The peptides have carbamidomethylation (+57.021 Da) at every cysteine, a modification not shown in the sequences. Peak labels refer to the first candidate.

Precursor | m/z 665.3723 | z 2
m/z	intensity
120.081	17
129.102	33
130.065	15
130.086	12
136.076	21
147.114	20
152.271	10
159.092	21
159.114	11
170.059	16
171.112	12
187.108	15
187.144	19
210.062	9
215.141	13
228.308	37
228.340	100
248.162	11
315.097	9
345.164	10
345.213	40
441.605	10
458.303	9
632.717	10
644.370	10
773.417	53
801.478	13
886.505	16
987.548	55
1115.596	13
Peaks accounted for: 644.370 y(5); 773.417 y(6); 886.505 y(7); 987.548 y(8); 1115.596 y(9); 215.141 b(2); 187.144 a(2)
Leading candidate: LTQTIEELVQR
Confidence: secure, 99%
PTMs: none | Elemental formula: C57H100N16O20 | Theoretical neutral mass: 1328.7300 Da | Precursor error: +0.1 ppm | Bond coverage: 5 of 10 | Protein match: Chemotaxis protein CheA (frzE, A0AAX2J1A8) | Measured neutral mass: 1328.730 Da | Order not fixed by the main ion series: L1-T2, E7-R11

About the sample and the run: Organism(s): Kingella kingae PYKK081. Recorded for this sample: strain: KK03; genotype: wild type; material: purified type IV pili; medium: chocolate agar. Digested with trypsin. Note that the instrument was Orbitrap Exploris 480.